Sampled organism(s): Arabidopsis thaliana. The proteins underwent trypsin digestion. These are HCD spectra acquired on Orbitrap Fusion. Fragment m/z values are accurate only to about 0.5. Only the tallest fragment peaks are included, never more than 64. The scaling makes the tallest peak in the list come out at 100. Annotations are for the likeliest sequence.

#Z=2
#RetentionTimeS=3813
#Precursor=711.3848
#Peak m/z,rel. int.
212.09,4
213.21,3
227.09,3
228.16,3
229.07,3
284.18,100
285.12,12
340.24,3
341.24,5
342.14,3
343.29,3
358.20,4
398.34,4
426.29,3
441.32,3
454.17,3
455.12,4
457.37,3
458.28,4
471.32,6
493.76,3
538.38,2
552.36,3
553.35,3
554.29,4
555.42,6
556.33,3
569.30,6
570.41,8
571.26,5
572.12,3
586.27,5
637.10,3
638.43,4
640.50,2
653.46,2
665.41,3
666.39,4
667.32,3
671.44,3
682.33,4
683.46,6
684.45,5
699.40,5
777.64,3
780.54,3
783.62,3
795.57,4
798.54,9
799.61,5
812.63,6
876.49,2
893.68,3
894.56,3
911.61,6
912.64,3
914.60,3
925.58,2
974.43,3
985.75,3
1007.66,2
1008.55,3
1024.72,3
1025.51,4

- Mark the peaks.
  284.18 (y_3+); 398.34 (y_4+); 341.24 (b_3+); 570.41 (b_5+); 683.46 (b_6+); 798.54 (b_7+); 911.61 (b_8+); 1024.72 (b_9+); 552.36 (b_5-H2O+); 665.41 (b_6-H2O+); 666.39 (b_6-NH3+); 780.54 (b_7-H2O+); 894.56 (b_8-NH3+); 1007.66 (b_9-NH3+); 799.61 (b_7+ iso1); 912.64 (b_8+ iso1)

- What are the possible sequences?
  #1 VLQNDIDLLNPPA (99%)

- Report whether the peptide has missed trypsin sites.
  None were missed.

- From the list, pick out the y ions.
  y3 and y4.

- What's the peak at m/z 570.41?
  Ion b_5+ is the peak at m/z 570.41: the first 5 residues (VLQND), charge 1+.